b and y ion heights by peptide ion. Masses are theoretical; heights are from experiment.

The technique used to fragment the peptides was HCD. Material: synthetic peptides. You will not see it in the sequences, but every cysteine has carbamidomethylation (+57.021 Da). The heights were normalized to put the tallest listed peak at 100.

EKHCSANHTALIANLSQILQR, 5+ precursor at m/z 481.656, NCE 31
- 625.291 (100) [b11++]
- 529.346 (83) [y4]
- 416.262 (82) [y3]
- 657.404 (69) [y5]
- 681.833 (62) [b12++]
- 717.351 (59) [b13++]
- 774.373 (39) [b14++]
- 568.749 (31) [b10++]
- 175.119 (29) [y1]
- 303.178 (24) [y2]
- 744.436 (24) [y6]
- 379.502 (5) [b10+++]
- 417.196 (5) [b11+++]
- 478.570 (4) [b13+++]
- 482.706 (4) [b8++]
- 533.230 (4) [b9++]
- 208.634 (3) [y3++]
- 258.145 (3) [b2]
- 265.176 (3) [y4++]
- 395.204 (2) [b3]
- 454.891 (2) [b12+++]
- 516.584 (2) [b14+++]
- 554.279 (2) [b15+++]
- 588.336 (2) [y16+++]
- 716.376 (2) [y19+++]
- 830.915 (2) [b15++]
- 964.405 (2) [b8]
- 1249.574 (2) [b11]

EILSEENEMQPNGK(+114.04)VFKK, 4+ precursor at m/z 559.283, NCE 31
- 516.303 (100) [y8++]
- 1031.600 (32) [y8]
- 645.853 (24) [y10++]
- 243.134 (13) [b2]
- 767.396 (13) [y12++]
- 147.113 (12) [y1]
- 710.374 (10) [y11++]
- 580.333 (9) [y9++]
- 831.917 (9) [y13++]
- 820.504 (7) [y6]
- 934.547 (6) [y7]
- 939.954 (6) [y15++]
- 275.208 (5) [y2]
- 896.438 (5) [y14++]
- 944.421 (5) [b8]
- 356.218 (4) [b3]
- 422.276 (4) [y3]
- 344.538 (3) [y8+++]
- 467.777 (3) [y7++]
- 521.345 (3) [y4]
- 702.361 (3) [y17+++]
- 443.250 (2) [b4]
- 410.756 (1) [y6++]

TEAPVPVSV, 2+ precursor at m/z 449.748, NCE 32
- 205.118 (100) [y2]
- 498.256 (66) [b5]
- 118.086 (48) [y1]
- 399.187 (30) [b4]
- 231.098 (28) [b2]
- 302.135 (28) [b3]
- 595.309 (19) [b6]
- 401.239 (18) [y4]
- 694.377 (5) [b7]

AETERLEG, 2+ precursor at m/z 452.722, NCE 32
- 704.357 (100) [y6]
- 201.087 (23) [b2]
- 603.310 (16) [y5]
- 474.267 (9) [y4]
- 833.400 (9) [y7]
- 587.278 (5) [b5]
- 700.362 (2) [b6]
- 205.082 (1) [y2]
- 352.682 (1) [y6++]

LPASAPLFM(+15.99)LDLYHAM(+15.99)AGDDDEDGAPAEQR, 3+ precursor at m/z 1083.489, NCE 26
- 1405.108 (100) [y25++]
- 1373.604 (49) [b26++]
- 440.250 (38) [b5]
- 728.369 (32) [y7]
- 600.310 (24) [y5]
- 211.144 (15) [b2]
- 1440.626 (14) [y26++]
- 369.213 (13) [b4]
- 282.181 (12) [b3]
- 972.438 (12) [y9]
- 1300.039 (12) [y23++]
- 303.178 (11) [y2]
- 1087.465 (11) [y10]
- 1374.540 (11) [y13]
- 900.858 (9) [y17++]
- 1519.661 (9) [y28++]
- 982.390 (8) [y18++]
- 1152.987 (8) [y21++]
- 1202.492 (8) [y11]
- 1261.049 (8) [b23++]
- 1038.932 (7) [y19++]
- 1226.505 (7) [y22++]
- 175.119 (6) [y1]
- 1325.078 (6) [b25++]
- 1663.650 (6) [y16]
- 843.396 (4) [y8]
- 793.408 (3) [b14++]
- 902.444 (3) [b16++]
- 1081.500 (3) [b20++]
- 1356.581 (3) [y24++]
- 1409.123 (3) [b27++]
- 1592.613 (3) [y15]
- 432.220 (2) [y3]
- 828.926 (2) [b15++]
- 1023.987 (2) [b19++]
- 1172.602 (2) [b11]

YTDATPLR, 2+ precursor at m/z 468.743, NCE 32
- 672.367 (100) [y6]
- 557.341 (45) [y5]
- 773.415 (44) [y7]
- 385.256 (22) [y3]
- 486.303 (14) [y4]
- 265.118 (11) [b2]
- 175.119 (9) [y1]
- 380.145 (5) [b3]
- 288.203 (1) [y2]

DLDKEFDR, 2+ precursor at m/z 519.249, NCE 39
- 175.119 (100) [y1]
- 566.257 (99) [y4]
- 809.379 (78) [y6]
- 694.352 (68) [y5]
- 437.214 (67) [y3]
- 229.118 (25) [b2]
- 347.680 (17) [y5++]
- 405.193 (15) [y6++]
- 290.146 (12) [y2]
- 461.735 (7) [y7++]
- 601.283 (3) [b5]
- 344.145 (2) [b3]
- 748.351 (1) [b6]
- 922.463 (1) [y7]